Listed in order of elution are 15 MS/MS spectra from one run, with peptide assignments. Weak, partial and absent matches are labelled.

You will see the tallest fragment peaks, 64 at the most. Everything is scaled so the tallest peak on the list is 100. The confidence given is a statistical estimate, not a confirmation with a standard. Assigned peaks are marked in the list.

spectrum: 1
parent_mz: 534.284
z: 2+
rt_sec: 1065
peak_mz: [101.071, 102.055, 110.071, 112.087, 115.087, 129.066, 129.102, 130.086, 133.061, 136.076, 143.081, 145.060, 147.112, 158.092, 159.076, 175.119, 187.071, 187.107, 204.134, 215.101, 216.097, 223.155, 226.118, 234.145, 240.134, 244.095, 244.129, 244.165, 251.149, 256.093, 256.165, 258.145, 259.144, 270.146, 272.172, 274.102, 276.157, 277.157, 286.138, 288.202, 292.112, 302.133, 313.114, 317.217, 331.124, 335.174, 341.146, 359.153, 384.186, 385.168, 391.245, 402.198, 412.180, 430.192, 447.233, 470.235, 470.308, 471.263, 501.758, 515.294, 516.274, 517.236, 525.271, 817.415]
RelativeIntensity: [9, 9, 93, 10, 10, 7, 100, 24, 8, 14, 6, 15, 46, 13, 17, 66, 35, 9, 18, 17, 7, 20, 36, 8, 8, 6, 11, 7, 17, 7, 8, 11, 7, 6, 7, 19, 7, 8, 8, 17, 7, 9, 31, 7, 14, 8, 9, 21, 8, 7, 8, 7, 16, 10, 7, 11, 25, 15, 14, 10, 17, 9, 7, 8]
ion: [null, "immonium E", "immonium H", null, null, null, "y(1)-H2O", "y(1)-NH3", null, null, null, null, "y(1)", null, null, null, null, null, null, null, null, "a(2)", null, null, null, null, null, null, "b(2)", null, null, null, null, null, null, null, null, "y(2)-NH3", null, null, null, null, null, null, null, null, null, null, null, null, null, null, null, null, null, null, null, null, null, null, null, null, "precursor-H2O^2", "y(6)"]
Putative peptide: HLKEEHFK
Conf.: 85%
Next best: something else, probability 15%
Mods: none | Calculated monoisotopic mass: 1066.5560 Da | Bond coverage: 2 of 7 | Protein: 3-oxoacyl-[acyl-carrier-protein] reductase (Cbr4, Q91VT4) | Measured neutral mass: 1066.553 Da

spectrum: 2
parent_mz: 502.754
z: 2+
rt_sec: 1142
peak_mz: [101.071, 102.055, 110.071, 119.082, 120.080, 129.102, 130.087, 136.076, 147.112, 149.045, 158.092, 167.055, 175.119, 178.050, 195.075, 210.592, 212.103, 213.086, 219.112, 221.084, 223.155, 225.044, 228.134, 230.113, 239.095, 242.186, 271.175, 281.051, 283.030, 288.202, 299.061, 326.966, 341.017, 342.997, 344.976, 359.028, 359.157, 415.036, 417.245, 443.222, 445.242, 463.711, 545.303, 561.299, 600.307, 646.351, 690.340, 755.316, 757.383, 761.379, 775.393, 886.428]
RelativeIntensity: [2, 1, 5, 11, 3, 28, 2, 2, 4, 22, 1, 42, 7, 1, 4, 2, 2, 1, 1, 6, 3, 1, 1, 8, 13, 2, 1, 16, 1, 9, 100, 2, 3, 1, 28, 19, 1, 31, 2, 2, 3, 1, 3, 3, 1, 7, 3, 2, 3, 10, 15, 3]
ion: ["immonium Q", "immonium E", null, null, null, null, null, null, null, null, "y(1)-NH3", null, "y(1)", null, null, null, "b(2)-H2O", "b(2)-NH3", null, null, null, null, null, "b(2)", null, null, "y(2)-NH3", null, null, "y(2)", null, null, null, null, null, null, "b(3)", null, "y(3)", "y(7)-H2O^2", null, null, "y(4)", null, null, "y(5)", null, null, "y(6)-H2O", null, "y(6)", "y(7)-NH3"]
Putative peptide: TQETQEIR
Conf.: 90%
Mods: none | Calculated monoisotopic mass: 1003.4934 Da | Bond coverage: 6 of 7 | Measured neutral mass: 1003.493 Da

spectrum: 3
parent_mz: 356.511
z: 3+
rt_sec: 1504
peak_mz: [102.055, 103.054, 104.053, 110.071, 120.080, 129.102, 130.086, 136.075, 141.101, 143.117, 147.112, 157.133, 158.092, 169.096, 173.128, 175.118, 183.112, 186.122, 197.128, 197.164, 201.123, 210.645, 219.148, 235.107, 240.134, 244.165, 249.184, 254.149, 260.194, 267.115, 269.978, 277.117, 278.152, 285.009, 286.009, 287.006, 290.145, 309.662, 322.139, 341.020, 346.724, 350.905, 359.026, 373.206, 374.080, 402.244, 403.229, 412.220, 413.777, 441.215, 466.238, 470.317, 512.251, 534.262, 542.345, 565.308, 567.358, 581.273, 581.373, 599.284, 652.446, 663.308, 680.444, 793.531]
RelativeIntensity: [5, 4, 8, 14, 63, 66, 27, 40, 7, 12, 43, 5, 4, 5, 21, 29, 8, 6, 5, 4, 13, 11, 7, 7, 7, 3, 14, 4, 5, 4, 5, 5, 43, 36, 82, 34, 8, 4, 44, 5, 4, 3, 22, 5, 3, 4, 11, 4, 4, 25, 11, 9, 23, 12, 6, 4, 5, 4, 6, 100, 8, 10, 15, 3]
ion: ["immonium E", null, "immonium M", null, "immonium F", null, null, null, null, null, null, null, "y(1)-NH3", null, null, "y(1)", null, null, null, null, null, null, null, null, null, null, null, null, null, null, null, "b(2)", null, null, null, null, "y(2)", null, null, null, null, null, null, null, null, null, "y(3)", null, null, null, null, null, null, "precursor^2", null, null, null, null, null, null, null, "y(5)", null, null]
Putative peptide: FEKEMIDR
Conf.: 90%
Mods: none | Calculated monoisotopic mass: 1066.5117 Da | Bond coverage: 5 of 7 | Protein: 2,4-dienoyl-CoA reductase [(3E)-enoyl-CoA-producing], mitochondrial (Decr1, Q9CQ62) | Measured neutral mass: 1066.511 Da

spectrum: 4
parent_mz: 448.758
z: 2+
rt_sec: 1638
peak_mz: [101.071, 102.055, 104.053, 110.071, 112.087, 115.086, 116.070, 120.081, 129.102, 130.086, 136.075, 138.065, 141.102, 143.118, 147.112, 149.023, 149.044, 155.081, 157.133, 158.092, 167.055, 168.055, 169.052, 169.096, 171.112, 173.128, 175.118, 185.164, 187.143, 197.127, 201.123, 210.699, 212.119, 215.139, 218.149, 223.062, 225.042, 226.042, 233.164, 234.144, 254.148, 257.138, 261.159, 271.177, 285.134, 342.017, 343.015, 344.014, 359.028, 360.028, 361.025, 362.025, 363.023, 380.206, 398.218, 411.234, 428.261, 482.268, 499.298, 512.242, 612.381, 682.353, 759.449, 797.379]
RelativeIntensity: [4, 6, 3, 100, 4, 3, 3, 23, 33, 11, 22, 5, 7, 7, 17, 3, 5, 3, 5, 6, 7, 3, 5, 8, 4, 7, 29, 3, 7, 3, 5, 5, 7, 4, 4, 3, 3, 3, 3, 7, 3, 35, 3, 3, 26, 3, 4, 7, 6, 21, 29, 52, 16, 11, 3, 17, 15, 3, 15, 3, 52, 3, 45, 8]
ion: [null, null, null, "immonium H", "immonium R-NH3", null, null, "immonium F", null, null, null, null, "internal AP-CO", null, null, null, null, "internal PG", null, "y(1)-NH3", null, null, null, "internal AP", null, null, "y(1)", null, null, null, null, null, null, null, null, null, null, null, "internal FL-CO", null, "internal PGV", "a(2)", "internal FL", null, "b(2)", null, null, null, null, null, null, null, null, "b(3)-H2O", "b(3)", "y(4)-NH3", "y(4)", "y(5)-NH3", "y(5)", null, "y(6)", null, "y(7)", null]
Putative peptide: HFLAPGVR
Conf.: 99%
Mods: none | Calculated monoisotopic mass: 895.5028 Da | Bond coverage: 5 of 7 | Measured neutral mass: 895.501 Da

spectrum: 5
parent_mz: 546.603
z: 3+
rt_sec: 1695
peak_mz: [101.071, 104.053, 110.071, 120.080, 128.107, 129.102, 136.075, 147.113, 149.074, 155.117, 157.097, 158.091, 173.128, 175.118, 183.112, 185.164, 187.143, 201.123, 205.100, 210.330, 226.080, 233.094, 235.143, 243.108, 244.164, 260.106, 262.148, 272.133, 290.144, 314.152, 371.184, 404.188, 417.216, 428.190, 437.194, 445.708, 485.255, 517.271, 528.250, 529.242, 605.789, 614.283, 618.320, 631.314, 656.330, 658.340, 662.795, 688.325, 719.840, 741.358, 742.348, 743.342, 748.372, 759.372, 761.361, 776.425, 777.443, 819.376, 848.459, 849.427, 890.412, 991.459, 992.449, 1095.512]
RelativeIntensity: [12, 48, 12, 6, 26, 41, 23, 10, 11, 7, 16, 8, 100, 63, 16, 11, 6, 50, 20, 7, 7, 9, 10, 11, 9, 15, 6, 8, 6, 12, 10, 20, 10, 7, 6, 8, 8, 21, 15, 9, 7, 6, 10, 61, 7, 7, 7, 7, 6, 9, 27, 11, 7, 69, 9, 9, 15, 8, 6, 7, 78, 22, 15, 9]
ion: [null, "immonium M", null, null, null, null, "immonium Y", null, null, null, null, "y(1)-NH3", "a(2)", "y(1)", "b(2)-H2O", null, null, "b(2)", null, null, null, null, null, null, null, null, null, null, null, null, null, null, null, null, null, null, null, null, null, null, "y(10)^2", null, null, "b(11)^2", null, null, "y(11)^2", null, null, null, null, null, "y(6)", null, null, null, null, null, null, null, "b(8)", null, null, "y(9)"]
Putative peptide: TVINDPSYKENAMR
Conf.: 99%
Mods: none | Calculated monoisotopic mass: 1636.7879 Da | Bond coverage: 7 of 13 | Protein: UDP-glucuronosyltransferase (Ugt2b1, Q8R084) | Measured neutral mass: 1636.787 Da
Probable second peptide in the scan: VTMQNLNDR/2 at m/z 545.77, with y(2) 290.144, y(3) 404.188, y(4) 517.271, y(6) 759.372, y(8) 991.459

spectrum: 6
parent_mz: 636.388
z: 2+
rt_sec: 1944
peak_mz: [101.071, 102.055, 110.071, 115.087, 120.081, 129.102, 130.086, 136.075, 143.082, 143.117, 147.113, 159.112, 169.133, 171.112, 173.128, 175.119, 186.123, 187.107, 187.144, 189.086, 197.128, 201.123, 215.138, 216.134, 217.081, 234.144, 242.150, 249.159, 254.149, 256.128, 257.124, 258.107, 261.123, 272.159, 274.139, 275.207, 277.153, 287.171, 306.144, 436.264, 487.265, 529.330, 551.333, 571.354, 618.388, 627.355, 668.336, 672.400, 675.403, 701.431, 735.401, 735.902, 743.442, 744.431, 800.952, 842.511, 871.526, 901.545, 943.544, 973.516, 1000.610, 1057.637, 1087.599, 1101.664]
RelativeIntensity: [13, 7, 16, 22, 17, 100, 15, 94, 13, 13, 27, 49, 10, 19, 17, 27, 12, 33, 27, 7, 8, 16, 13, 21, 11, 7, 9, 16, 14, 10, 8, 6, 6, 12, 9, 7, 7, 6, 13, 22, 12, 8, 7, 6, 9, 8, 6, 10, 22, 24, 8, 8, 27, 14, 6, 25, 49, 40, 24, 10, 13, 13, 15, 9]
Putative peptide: unidentified
Measured neutral mass: 1270.761 Da

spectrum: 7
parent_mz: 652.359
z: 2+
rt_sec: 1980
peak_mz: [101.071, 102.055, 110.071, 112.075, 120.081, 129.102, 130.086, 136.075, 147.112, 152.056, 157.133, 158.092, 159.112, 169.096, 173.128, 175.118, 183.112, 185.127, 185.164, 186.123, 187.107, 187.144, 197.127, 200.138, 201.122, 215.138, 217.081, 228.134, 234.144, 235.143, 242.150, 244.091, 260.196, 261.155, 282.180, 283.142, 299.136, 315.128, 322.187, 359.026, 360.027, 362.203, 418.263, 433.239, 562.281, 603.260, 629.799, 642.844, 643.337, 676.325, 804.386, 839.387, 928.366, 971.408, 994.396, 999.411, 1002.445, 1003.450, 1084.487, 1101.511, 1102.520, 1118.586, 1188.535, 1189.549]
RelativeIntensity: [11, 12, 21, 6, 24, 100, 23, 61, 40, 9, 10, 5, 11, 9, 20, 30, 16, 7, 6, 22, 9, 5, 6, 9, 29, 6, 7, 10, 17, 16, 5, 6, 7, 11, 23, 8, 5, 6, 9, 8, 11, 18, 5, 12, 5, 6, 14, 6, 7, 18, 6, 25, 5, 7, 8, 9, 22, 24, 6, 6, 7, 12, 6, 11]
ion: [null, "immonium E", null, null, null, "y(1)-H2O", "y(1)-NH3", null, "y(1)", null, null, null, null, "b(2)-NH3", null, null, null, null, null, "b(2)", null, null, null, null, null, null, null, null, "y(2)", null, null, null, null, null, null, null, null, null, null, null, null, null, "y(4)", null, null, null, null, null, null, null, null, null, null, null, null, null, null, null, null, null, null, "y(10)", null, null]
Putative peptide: GKSEEEILAISK
Conf.: 90%
Mods: none | Calculated monoisotopic mass: 1302.7031 Da | Bond coverage: 4 of 11 | Protein: Carboxylic ester hydrolase (Ces2g, E9PV38) | Measured neutral mass: 1302.703 Da
Probable second peptide in the scan: ISVYYNEATGGK/2 at m/z 651.32, with b(2) 201.122, y(3) 261.155, y(4) 362.203, y(5) 433.239, y(6) 562.281, y(7) 676.325, y(8) 839.387, y(9) 1002.445, y(10) 1101.511

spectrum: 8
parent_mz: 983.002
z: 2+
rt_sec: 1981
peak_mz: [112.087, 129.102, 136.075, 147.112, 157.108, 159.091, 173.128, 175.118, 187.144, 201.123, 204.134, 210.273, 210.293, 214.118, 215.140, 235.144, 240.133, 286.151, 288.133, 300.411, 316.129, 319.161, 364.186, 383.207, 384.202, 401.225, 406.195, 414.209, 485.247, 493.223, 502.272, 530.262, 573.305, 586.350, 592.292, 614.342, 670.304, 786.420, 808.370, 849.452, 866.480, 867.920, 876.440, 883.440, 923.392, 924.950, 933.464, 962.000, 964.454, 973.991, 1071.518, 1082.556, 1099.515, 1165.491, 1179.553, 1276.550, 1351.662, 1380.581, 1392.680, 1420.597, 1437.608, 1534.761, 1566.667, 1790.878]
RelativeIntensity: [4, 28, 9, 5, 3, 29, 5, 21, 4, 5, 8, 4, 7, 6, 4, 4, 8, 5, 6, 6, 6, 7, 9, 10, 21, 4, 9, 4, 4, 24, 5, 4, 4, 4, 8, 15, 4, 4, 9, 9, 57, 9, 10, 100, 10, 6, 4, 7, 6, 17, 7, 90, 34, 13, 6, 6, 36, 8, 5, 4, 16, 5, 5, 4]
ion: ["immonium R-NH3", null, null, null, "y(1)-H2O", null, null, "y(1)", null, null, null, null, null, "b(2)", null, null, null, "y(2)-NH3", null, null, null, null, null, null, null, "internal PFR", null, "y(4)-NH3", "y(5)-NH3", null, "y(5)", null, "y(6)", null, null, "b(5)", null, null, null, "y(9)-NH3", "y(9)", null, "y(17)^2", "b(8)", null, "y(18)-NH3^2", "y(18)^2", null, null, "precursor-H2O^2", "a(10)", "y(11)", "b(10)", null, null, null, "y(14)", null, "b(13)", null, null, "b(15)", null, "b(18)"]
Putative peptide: VNPFRPGDSEPPVAAGAQR
Conf.: 99%
Mods: none | Calculated monoisotopic mass: 1963.9864 Da | Bond coverage: 9 of 18 | Protein: Zyxin (Zyx, Q62523) | Measured neutral mass: 1963.989 Da

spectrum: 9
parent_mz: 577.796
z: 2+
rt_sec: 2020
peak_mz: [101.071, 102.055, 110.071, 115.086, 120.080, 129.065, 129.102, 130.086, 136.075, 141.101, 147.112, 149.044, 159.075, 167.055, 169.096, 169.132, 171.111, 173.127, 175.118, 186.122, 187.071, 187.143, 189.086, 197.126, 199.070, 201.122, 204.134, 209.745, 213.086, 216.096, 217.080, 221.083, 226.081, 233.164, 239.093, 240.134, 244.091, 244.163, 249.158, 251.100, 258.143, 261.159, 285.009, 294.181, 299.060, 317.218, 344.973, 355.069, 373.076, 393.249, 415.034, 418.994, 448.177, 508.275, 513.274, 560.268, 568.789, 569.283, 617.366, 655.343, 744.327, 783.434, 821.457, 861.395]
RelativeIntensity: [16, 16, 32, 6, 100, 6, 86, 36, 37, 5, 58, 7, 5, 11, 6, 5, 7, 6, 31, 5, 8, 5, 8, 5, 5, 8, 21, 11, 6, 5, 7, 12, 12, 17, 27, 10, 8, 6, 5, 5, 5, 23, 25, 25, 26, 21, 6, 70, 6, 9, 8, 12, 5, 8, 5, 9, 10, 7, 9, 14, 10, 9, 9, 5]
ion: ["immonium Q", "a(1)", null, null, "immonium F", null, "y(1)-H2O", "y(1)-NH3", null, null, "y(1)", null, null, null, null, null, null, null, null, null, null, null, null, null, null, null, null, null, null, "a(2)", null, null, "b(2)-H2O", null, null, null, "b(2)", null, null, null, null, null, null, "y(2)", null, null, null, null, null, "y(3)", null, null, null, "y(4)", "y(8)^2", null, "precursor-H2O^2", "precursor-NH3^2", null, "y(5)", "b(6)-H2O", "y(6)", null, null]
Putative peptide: ENQKFDVFK
Conf.: 99%
Mods: none | Calculated monoisotopic mass: 1153.5768 Da | Bond coverage: 8 of 8 | Protein: Cystatin-B (Cstb, Q62426) | Measured neutral mass: 1153.577 Da

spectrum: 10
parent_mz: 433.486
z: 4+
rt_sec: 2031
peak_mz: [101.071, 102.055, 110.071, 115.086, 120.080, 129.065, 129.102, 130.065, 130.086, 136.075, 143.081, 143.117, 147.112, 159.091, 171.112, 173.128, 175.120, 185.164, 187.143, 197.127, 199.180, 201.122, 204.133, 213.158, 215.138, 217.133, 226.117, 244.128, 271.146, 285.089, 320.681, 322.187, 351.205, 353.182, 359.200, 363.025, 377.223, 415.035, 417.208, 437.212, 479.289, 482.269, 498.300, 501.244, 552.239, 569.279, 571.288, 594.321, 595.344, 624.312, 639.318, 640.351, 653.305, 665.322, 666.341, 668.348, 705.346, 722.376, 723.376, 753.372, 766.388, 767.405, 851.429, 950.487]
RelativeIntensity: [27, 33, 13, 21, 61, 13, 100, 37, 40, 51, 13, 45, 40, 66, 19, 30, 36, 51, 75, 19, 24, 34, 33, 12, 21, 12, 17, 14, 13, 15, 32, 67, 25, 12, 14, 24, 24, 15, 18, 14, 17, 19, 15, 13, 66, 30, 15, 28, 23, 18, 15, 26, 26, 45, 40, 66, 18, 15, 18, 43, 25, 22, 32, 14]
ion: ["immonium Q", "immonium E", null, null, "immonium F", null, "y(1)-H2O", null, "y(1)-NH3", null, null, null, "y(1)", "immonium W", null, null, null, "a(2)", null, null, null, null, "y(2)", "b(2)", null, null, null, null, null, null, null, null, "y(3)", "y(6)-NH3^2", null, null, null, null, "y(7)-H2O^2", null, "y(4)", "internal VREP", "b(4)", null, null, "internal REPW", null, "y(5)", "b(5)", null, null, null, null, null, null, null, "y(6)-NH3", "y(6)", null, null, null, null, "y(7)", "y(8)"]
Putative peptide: IVREPWVEQDKFGK
Conf.: 99%
Mods: none | Calculated monoisotopic mass: 1729.9152 Da | Bond coverage: 11 of 13 | Protein: 4-hydroxyphenylpyruvate dioxygenase (Hpd, P49429) | Measured neutral mass: 1729.915 Da

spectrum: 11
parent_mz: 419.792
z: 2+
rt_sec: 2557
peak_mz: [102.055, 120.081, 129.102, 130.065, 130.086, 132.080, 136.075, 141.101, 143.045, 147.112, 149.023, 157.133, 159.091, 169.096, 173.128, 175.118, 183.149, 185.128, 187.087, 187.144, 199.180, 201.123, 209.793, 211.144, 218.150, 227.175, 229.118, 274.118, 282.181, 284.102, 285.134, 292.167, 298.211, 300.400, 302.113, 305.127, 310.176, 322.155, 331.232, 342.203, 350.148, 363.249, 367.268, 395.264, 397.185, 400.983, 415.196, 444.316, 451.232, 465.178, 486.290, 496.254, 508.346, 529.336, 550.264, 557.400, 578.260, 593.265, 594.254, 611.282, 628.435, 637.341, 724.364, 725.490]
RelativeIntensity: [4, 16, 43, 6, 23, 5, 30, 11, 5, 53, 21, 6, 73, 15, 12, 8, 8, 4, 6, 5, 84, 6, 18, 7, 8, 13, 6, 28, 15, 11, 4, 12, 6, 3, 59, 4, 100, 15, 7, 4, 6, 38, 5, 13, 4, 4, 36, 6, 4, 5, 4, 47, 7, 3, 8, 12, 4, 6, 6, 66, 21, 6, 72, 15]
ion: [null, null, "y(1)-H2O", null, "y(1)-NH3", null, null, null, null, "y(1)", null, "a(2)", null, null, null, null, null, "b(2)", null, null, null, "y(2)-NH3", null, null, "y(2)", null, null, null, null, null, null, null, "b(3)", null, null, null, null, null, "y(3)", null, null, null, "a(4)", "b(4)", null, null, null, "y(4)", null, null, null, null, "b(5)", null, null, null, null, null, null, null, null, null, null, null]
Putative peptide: ALLPILAK
Conf.: 90%
Mods: none | Calculated monoisotopic mass: 837.5688 Da | Bond coverage: 6 of 7 | Protein: Pentatricopeptide repeat-containing protein 1, mitochondrial (Ptcd1, Q8C2E4) | Measured neutral mass: 837.569 Da

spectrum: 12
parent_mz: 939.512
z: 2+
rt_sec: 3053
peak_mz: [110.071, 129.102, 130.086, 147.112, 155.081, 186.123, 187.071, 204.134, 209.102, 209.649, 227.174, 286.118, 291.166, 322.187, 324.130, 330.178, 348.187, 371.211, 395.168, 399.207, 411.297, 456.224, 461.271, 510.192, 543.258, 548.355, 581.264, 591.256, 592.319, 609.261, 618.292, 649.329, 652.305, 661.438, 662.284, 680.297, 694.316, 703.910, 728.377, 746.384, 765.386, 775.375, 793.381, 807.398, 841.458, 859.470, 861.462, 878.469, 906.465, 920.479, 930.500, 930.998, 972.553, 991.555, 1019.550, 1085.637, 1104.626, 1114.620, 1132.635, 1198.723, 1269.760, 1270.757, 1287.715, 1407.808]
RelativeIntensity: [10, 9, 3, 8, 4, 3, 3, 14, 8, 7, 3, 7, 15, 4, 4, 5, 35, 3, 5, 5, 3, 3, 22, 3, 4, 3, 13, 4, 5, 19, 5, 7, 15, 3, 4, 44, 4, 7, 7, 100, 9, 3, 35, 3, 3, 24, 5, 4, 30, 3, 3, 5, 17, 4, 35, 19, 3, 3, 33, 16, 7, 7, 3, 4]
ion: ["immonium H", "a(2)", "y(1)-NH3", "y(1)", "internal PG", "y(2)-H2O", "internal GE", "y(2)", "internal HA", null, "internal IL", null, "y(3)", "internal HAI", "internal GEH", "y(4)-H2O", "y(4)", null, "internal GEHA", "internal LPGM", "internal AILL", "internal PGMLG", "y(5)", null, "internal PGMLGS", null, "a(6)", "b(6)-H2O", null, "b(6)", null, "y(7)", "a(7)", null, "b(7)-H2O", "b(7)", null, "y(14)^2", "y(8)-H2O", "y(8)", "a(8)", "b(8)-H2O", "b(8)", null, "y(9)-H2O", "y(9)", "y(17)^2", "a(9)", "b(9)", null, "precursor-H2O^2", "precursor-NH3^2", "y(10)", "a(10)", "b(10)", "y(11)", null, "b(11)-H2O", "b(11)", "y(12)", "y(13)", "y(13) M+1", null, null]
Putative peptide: VGEGEHAILLLPGMLGSGK
Conf.: 99%
Mods: none | Calculated monoisotopic mass: 1877.0081 Da | Bond coverage: 14 of 18 | Protein: Serine hydrolase BPHL (Bphl, Q8R164) | Measured neutral mass: 1877.009 Da

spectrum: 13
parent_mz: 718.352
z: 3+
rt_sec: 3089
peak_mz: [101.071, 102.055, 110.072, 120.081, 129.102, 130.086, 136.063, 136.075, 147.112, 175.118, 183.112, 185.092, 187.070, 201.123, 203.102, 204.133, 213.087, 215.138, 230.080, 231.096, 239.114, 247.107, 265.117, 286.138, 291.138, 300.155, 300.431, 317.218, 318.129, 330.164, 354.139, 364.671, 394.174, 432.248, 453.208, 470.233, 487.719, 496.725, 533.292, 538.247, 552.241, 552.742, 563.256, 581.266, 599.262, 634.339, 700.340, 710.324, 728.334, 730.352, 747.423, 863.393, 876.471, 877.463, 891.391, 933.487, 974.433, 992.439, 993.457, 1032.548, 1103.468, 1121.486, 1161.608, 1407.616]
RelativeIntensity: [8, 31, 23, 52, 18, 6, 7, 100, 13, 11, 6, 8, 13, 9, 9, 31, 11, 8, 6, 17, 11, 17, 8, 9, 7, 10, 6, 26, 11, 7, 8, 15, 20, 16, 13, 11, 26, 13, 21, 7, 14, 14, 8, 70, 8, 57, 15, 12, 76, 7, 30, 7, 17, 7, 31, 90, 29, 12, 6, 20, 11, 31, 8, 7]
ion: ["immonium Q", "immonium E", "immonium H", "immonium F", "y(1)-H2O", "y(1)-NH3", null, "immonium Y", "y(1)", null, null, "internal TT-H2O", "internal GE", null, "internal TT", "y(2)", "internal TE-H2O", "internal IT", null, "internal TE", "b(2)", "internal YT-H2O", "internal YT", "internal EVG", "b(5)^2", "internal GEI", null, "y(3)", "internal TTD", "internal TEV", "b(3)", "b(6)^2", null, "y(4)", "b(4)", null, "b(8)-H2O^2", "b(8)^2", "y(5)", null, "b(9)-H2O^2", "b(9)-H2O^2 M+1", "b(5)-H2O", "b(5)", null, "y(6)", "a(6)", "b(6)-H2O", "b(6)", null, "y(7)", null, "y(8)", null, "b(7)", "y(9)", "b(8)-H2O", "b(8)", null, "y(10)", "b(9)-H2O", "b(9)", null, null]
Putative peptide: HTDVQFYTEVGEITTDLGK
Conf.: 99%
Mods: none | Calculated monoisotopic mass: 2152.0324 Da | Bond coverage: 17 of 18 | Measured neutral mass: 2152.034 Da

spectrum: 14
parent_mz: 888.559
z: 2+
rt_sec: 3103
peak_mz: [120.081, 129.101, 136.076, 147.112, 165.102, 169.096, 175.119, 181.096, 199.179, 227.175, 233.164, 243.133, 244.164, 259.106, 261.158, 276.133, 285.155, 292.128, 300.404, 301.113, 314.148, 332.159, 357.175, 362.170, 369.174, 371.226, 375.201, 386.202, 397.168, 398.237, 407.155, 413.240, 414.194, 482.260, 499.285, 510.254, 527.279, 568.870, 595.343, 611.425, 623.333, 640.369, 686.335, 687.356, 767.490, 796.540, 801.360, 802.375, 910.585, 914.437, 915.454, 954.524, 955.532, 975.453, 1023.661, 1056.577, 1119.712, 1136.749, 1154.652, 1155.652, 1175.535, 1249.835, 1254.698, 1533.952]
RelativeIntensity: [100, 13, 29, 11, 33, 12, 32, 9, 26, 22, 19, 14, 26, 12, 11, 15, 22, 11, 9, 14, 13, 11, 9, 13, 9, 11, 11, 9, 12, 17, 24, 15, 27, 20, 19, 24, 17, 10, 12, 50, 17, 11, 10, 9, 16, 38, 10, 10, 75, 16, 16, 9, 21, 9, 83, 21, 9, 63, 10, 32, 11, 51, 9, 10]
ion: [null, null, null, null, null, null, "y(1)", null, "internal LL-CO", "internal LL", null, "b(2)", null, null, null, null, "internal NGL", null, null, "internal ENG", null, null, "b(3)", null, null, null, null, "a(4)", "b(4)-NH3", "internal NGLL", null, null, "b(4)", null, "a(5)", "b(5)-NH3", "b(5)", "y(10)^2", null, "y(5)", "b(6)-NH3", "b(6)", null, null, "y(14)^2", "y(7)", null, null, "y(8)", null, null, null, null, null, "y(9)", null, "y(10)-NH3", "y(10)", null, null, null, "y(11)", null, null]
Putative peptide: IENGLLLLNGKPLLIR
Conf.: 99%
Mods: none | Calculated monoisotopic mass: 1775.1033 Da | Bond coverage: 10 of 15 | Protein: Beta-galactosidase (lacZ, P00722) | Measured neutral mass: 1775.103 Da

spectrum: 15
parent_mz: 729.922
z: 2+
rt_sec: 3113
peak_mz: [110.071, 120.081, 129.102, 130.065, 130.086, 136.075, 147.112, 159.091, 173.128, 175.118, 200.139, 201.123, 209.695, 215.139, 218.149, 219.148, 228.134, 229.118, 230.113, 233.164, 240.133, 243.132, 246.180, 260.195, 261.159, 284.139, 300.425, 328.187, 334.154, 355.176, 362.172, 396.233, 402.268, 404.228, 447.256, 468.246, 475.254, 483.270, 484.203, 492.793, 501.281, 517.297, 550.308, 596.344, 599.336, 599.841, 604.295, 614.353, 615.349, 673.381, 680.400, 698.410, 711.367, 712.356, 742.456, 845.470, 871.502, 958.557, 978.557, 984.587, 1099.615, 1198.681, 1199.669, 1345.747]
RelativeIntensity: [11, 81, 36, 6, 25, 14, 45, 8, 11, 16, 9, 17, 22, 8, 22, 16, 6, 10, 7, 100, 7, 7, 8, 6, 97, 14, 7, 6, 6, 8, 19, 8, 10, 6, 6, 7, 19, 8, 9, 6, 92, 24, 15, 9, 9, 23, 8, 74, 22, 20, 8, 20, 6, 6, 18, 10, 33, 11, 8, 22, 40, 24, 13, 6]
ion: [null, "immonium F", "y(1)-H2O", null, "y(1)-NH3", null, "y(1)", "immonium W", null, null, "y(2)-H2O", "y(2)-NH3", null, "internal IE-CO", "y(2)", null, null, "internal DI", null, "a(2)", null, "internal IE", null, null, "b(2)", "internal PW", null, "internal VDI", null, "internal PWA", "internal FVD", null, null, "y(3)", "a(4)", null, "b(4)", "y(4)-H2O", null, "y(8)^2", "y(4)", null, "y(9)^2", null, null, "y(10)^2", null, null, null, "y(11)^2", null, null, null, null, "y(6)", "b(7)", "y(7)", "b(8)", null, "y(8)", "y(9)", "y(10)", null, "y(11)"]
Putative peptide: IFVDIEKLPWAK
Conf.: 99%
Mods: none | Calculated monoisotopic mass: 1457.8282 Da | Bond coverage: 11 of 11 | Protein: Glycogen phosphorylase, liver form (Pygl, Q9ET01) | Measured neutral mass: 1457.829 Da

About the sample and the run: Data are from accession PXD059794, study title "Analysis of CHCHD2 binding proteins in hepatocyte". The sample was prepared from Mus musculus. The sample: material: primary hepatocytes; genotype: overexpression of human CHCHD2 (adenovirus); extract: co-immunoprecipitation eluate. Proteins were digested with trypsin. Measurements were performed with Q Exactive HF as the instrument.